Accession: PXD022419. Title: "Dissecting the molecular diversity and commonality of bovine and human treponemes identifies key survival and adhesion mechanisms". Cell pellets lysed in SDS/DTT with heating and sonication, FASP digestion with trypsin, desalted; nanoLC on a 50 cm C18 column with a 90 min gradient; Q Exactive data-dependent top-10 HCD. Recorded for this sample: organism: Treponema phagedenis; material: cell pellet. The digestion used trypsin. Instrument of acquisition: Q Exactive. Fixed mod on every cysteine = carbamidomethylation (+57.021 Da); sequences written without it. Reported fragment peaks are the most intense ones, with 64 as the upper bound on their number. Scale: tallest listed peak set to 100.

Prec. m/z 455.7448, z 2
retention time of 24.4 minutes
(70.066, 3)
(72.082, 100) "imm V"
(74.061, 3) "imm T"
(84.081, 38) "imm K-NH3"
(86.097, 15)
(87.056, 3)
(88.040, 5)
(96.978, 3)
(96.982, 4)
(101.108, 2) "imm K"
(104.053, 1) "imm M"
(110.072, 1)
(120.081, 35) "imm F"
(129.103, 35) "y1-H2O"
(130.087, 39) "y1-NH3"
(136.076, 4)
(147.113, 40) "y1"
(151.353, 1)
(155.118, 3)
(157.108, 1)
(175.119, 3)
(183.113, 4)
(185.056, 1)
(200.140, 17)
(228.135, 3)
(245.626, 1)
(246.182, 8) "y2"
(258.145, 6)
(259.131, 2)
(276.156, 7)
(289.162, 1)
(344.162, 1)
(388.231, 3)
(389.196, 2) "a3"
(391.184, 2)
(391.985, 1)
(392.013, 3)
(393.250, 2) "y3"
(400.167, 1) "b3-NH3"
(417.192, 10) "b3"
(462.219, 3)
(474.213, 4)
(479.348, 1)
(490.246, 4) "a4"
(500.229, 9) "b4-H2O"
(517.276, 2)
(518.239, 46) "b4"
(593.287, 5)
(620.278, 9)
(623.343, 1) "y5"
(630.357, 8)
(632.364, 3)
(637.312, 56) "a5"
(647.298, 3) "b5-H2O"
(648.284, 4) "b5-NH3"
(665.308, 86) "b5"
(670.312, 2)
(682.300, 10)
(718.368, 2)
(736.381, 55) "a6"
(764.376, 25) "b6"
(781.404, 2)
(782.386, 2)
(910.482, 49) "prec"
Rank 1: RMETFVK
ID confidence: 99%
Could also be: none close
Molecular formula: C40H67N11O11S; Calculated monoisotopic mass: 909.4742 Da; Backbone bonds with an ion: 5 of 6; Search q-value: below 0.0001; Observed mass: 909.475 Da; Order not shown by the fragments: R1-M2